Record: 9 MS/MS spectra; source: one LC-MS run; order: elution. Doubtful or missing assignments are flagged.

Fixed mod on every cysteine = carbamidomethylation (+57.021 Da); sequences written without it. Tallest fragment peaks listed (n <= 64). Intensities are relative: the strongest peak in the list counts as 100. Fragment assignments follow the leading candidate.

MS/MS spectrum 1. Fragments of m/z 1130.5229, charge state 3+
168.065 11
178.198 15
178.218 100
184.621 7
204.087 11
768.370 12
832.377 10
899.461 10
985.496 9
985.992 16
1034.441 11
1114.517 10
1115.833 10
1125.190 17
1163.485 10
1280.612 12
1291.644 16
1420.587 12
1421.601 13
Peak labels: nothing assigned
Interpretation: unknown

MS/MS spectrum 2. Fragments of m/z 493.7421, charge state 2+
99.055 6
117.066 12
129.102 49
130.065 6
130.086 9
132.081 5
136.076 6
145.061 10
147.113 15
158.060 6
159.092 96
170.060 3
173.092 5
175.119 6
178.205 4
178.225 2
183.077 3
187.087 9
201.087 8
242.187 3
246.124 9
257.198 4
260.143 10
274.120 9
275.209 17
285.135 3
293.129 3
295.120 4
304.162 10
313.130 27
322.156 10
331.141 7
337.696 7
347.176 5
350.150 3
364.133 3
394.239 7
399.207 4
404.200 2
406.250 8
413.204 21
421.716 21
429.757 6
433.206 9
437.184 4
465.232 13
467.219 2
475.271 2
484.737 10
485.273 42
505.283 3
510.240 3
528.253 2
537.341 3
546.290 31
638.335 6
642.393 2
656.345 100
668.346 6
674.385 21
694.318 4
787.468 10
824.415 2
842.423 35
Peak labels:
| m/z | ion |
|---|---|
| 147.113 | y(1) |
| 275.209 | y(2) |
| 406.250 | y(3) |
| 656.345 | y(5) |
| 842.423 | y(6) |
| 421.716 | y(6)²⁺ |
| 465.232 | y(7)²⁺ |
| 145.061 | b(2) |
| 331.141 | b(3) |
| 129.102 | y(1)-H2O |
| 130.086 | y(1)-NH3 |
| 257.198 | y(2)-H2O |
| 475.271 | y(4)-H2O |
| 638.335 | y(5)-H2O |
| 824.415 | y(6)-H2O |
| 413.204 | y(6)-NH3²⁺ |
| 313.130 | b(3)-H2O |
| 117.066 | a(2) |
| 484.737 | p-H2O²⁺ |
| 246.124 | int SW-CO |
| 260.143 | int MK |
| 274.120 | int SW |
| 322.156 | int WY-CO |
| 347.176 | int SMK |
| 350.150 | int WY |
| 437.184 | int SWY |
| 510.240 | int YSMK |
| 136.076 | Y immonium |
| 159.092 | W immonium |
Interpretation: GSWYSMKK
Match confidence: probable, 90%
Not ruled out: none found
Probably co-isolated: EALKLEER (2+), giving y(1) 175.119, b(2) 201.087, y(2) 304.162, y(3) 433.206, y(4) 546.290, y(5) 674.385, y(6) 787.468

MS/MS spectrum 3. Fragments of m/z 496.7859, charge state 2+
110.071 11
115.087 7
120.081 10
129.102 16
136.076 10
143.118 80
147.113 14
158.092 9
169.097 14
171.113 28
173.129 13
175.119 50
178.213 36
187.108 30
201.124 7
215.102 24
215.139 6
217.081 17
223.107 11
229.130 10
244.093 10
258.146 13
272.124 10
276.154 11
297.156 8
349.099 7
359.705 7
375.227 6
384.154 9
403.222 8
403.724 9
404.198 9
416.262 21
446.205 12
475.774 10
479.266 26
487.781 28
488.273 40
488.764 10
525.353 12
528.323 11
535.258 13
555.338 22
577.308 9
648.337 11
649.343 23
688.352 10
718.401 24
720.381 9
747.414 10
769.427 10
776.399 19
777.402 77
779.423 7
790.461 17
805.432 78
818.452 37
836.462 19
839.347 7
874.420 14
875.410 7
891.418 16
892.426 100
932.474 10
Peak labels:
| m/z | ion |
|---|---|
| 175.119 | y(1) |
| 416.262 | y(4) |
| 171.113 | b(2) |
| 258.146 | b(3) |
| 577.308 | b(5) |
| 747.414 | b(7) |
| 818.452 | b(8) |
| 158.092 | y(1)-NH3 |
| 229.130 | y(2)-NH3 |
| 555.338 | y(5)-NH3 |
| 718.401 | y(6)-NH3 |
| 359.705 | y(6)-NH3²⁺ |
| 805.432 | y(7)-NH3 |
| 403.222 | y(7)-NH3²⁺ |
| 143.118 | a(2) |
| 790.461 | a(8) |
| 487.781 | p-H2O²⁺ |
| 488.273 | p-NH3²⁺ |
| 136.076 | Y immonium |
Interpretation: GLSYRGLAR
Match confidence: likely, 70%
Not ruled out: none found
Probably co-isolated: VDGALCVEK (2+), giving y(1) 147.113, b(2) 215.102, b(3) 272.124, y(2) 276.154, y(4) 535.258, y(5) 648.337, y(7) 776.399, y(8) 891.418

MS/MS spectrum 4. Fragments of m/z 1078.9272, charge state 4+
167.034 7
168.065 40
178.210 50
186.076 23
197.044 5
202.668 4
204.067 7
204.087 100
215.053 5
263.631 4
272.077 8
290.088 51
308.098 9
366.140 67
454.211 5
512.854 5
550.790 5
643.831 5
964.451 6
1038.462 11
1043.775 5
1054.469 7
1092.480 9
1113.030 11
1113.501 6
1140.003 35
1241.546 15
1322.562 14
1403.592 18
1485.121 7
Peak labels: nothing assigned
Interpretation: not identified

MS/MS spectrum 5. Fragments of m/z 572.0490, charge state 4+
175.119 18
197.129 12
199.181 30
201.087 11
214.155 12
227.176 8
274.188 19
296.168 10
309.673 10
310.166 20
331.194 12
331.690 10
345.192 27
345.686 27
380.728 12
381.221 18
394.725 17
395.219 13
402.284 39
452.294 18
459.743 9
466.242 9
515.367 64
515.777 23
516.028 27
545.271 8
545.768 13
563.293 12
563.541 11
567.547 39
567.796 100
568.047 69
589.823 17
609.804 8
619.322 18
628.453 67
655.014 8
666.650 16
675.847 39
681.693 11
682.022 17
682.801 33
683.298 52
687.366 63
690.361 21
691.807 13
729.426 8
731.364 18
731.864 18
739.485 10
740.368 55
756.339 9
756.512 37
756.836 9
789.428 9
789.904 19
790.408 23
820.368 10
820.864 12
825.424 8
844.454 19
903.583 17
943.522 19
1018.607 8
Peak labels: nothing assigned
Interpretation: unknown

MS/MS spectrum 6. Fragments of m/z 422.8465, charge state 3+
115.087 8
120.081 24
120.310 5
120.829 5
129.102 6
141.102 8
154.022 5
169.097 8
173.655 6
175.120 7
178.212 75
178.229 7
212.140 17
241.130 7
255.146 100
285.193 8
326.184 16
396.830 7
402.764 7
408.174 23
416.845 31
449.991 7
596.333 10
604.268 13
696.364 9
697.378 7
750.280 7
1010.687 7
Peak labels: nothing assigned
Interpretation: unassigned

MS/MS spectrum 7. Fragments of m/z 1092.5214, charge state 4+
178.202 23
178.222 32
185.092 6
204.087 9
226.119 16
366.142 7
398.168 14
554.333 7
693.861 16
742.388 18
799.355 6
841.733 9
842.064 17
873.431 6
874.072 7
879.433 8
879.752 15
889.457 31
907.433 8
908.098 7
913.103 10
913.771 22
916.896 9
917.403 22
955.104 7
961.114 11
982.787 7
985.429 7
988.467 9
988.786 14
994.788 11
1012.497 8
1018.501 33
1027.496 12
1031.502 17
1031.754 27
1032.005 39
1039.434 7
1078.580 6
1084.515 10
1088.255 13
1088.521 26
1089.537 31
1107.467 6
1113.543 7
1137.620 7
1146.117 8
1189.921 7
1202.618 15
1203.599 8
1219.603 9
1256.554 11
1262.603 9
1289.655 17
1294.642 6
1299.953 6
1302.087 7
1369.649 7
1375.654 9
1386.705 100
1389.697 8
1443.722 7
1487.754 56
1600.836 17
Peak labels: nothing assigned
Interpretation: none found

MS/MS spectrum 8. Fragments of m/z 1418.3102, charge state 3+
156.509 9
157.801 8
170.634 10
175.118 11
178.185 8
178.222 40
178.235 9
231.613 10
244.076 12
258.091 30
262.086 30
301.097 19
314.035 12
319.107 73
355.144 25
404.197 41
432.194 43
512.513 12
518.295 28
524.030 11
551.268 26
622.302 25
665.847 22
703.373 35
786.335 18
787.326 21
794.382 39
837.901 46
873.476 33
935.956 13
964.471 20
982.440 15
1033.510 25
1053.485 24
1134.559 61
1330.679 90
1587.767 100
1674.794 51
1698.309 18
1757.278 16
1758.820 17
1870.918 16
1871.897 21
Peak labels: nothing assigned
Interpretation: no peptide assigned

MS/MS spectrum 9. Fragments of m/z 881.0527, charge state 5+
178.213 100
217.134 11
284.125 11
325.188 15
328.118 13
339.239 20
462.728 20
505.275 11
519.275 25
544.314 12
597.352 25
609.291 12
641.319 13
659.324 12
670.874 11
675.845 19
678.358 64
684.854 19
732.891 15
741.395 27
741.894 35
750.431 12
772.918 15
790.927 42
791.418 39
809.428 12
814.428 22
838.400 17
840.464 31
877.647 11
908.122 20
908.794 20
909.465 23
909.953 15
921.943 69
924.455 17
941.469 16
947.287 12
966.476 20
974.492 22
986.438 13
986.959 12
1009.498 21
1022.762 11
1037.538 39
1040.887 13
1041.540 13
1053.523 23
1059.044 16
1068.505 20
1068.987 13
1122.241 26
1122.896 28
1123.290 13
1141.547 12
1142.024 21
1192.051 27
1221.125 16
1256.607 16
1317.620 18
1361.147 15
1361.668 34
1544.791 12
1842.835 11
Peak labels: nothing assigned
Interpretation: unknown

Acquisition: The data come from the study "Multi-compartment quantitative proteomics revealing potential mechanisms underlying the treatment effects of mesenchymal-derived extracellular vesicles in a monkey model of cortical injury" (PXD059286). The biological source of the sample is Macaca mulatta. Sample conditions: material: depleted plasma; health: cortical injury of primary motor cortex; time: 14 days after injury (before second infusion). Protease: trypsin. Mass spectrometer: Orbitrap Fusion Lumos. Fragmentation method: HCD.